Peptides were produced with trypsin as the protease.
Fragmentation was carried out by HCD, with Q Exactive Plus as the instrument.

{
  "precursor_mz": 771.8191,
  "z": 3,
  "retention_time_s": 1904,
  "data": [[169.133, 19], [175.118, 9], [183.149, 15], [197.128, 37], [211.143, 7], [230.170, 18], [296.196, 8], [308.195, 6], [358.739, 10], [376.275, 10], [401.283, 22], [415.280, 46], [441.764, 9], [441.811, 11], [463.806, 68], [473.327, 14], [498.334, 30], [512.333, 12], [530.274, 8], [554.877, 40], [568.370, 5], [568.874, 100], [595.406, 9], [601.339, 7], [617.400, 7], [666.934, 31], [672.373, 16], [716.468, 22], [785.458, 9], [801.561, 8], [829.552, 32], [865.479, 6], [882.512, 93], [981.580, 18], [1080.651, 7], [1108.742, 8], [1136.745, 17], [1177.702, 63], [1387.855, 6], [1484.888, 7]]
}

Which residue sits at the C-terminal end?
That is arginine (R).

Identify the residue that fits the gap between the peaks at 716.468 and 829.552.
The separation is 113.084, consistent with leucine or isoleucine (L/I) at residue mass 113.084.

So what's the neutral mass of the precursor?
The value is 2312.435 Da, the product of (m/z − 1.00728) and 3.

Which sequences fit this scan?
#1 (tmt)-EK(tmt)LPPIPVVPIAAQLNR (confidence 99%)

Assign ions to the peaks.
175.118: y1
601.339: y5
672.373: y6
785.458: y7
882.512: y8
441.764: y8²⁺
981.580: y9
1080.651: y10
1177.702: y11
1484.888: y14
716.468: b2
358.739: b2²⁺
829.552: b3
415.280: b3²⁺
463.806: b4²⁺
512.333: b5²⁺
1136.745: b6
568.874: b6²⁺
617.400: b7²⁺
666.934: b8²⁺
865.479: y8-NH3
801.561: a3
1108.742: a6
169.133: int(PV-CO)
183.149: int(LP-CO)
197.128: int(PV)
211.143: int(LP)
296.196: int(PVV)
308.195: int(LPP)
230.170: intact tag

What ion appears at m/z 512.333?
The ion b5²⁺ accounts for m/z 512.333: the first 5 residues (EKLPP), charge 2+.

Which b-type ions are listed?
b2, b3, b4, b5, b6, b7 and b8.

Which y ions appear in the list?
y1, y5, y6, y7, y8, y9, y10, y11 and y14.

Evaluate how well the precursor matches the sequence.
+0.2 ppm, based on a calculated m/z of 771.8189.